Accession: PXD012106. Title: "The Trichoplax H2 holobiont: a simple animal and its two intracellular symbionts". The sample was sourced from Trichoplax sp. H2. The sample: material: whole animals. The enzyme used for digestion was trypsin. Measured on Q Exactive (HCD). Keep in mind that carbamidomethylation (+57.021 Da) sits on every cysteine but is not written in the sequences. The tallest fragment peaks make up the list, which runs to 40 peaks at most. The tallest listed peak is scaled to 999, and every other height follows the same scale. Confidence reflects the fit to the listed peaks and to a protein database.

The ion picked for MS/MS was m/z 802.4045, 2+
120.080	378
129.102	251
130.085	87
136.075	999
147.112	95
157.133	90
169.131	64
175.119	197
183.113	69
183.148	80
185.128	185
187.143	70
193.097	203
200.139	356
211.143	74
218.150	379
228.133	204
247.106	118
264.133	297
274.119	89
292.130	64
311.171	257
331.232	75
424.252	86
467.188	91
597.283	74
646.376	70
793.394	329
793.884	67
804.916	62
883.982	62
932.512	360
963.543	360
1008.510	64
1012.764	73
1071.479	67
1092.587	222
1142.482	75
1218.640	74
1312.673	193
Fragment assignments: 136.075 -> Imm-Y, 218.150 -> y2, 120.080 -> Imm-F, 963.543 -> y9, 200.139 -> y2-H2O, 793.394 -> p-H2O++, 264.133 -> a2, 129.102 -> y1-H2O, 1092.587 -> y10, 1312.673 -> y12, 185.128 -> int(IA), 147.112 -> y1, 157.133 -> int(IA-CO), 274.119 -> b2-H2O, 130.085 -> y1-NH3, 1142.482 -> b10-H2O, 331.232 -> y3, 646.376 -> y6, 793.884 -> p-NH3++, 292.130 -> b2
ID: QYGYEGFLSDLIAK
Match confidence: firm, 99%
PTMs: none
Formula: C75H110N16O23
Calculated mass: 1602.7930 Da
Matched intensity: 66%
Backbone bonds with an ion: 7 of 13
Precursor neutral mass: 1602.794 Da